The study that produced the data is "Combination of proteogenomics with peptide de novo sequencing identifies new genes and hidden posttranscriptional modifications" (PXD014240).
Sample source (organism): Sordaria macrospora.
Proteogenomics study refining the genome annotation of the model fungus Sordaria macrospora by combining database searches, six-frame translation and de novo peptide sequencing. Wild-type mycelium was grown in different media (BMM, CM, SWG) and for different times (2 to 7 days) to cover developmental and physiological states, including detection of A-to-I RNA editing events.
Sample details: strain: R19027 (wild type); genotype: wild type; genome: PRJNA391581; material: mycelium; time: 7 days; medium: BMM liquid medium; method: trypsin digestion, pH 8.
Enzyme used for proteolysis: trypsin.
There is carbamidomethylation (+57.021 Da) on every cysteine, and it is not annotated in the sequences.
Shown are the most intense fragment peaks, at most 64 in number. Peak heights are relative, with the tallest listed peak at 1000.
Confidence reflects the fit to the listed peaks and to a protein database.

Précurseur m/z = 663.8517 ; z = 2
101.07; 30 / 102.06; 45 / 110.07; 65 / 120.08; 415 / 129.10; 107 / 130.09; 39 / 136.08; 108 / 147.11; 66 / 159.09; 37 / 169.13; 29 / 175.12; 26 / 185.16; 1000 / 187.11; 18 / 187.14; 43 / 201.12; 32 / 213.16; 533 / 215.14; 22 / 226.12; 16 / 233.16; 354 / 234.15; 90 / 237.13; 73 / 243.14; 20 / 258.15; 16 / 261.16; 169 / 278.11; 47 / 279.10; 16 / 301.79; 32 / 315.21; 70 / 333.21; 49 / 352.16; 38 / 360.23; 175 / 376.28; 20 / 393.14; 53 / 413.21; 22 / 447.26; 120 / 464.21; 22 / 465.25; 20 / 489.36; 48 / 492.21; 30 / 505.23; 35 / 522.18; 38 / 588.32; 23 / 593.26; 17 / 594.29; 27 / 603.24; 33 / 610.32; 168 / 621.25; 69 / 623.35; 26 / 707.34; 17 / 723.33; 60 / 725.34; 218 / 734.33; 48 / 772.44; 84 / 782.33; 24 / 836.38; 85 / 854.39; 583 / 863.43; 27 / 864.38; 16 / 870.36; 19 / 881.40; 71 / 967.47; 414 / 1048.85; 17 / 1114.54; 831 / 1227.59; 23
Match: VIFLEDYNVSK (confidence 99%)
Modified residues: none; Elemental formula: C62H95N13O19; Calculated monoisotopic mass: 1325.6867 Da; Error: +1.6 ppm; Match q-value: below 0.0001; Source protein: Alpha-1,4 glucan phosphorylase (SMACR_09126, A0A8S8ZGG3); Protein positions: 697-707; Measured neutral mass: 1325.689 Da
Explained peaks:
101.07; 30 ? / 102.06; 45 E immonium / 110.07; 65 ? / 120.08; 415 F immonium / 129.10; 107 y1-H2O / 130.09; 39 y1-NH3 / 136.08; 108 Y immonium / 147.11; 66 y1 / 159.09; 37 ? / 169.13; 29 ? / 175.12; 26 ? / 185.16; 1000 a2 / 187.11; 18 int(VS) / 187.14; 43 ? / 201.12; 32 ? / 213.16; 533 b2 / 215.14; 22 int(LE-CO) / 226.12; 16 ? / 233.16; 354 int(IF-CO) / 234.15; 90 y2 / 237.13; 73 ? / 243.14; 20 int(LE) / 258.15; 16 ? / 261.16; 169 int(IF) / 278.11; 47 int(YN) / 279.10; 16 int(DY) / 301.79; 32 ? / 315.21; 70 ? / 333.21; 49 y3 / 352.16; 38 ? / 360.23; 175 b3 / 376.28; 20 ? / 393.14; 53 int(DYN) / 413.21; 22 ? / 447.26; 120 y4 / 464.21; 22 int(YNVS) / 465.25; 20 ? / 489.36; 48 ? / 492.21; 30 int(DYNV) / 505.23; 35 int(FLED) / 522.18; 38 int(EDYN) / 588.32; 23 ? / 593.26; 17 ? / 594.29; 27 ? / 603.24; 33 ? / 610.32; 168 y5 / 621.25; 69 ? / 623.35; 26 ? / 707.34; 17 y6-H2O / 723.33; 60 ? / 725.34; 218 y6 / 734.33; 48 ? / 772.44; 84 ? / 782.33; 24 ? / 836.38; 85 y7-H2O / 854.39; 583 y7 / 863.43; 27 ? / 864.38; 16 ? / 870.36; 19 ? / 881.40; 71 ? / 967.47; 414 y8 / 1048.85; 17 ? / 1114.54; 831 y9 / 1227.59; 23 ?